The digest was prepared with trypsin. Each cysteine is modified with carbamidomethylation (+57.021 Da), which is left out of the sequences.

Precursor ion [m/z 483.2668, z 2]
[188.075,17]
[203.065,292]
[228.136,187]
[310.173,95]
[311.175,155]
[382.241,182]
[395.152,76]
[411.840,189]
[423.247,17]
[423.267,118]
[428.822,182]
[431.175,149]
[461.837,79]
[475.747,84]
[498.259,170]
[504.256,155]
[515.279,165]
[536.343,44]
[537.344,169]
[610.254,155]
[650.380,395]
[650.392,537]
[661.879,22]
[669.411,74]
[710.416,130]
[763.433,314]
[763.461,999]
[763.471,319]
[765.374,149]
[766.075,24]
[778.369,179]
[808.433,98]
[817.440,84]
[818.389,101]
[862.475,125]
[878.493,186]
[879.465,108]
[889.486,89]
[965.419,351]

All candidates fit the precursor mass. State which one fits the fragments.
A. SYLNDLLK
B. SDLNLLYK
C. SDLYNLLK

SDLNLLYK, option B.

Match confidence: secure
Marked peaks: 203.065 (b2), 310.173 (y2), 382.241 (y6 2+), 423.267 (y3), 536.343 (y4), 650.392 (y5), 763.471 (y6), 878.493 (y7)